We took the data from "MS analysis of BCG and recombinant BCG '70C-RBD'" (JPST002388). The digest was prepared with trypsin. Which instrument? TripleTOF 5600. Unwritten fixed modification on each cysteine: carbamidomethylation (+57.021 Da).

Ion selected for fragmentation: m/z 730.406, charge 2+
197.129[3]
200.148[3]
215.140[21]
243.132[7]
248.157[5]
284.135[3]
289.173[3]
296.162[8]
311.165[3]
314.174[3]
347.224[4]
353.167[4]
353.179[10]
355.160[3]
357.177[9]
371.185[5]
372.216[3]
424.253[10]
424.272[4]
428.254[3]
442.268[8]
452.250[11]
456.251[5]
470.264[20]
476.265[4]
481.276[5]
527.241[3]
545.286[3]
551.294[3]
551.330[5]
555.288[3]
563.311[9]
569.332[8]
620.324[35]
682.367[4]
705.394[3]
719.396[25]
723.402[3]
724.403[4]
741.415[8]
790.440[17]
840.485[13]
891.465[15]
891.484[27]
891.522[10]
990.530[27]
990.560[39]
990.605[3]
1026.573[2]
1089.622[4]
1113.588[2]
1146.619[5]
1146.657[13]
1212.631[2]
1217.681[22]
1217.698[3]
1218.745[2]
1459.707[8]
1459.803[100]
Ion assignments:
precursor	1459.803
y10	990.560
y6	620.324
y9	891.484
y7	719.396
y13	1217.681
a2	215.140
b5	470.264
y8	790.440
b9	840.485
b5-H2O	452.250
b4-H2O	353.179
y5	563.311
b8	741.415
b3-H2O	296.162
a5	442.268
b6	569.332
b2	243.132
b4	371.185
y12	1146.619
y2	248.157
b6-H2O	551.330
y3	347.224
y11	1089.622
y4	476.265
b8-H2O	723.402
b3	314.174
y5-H2O	545.286
b13	1212.631
b12	1113.588
Possible identities:
#1 EIAGVVTAVGSEVTK 99%
Modifications: none | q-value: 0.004 | Termini: one end was not made by the enzyme | Stretches of unproven order: E1-I2, T14-K15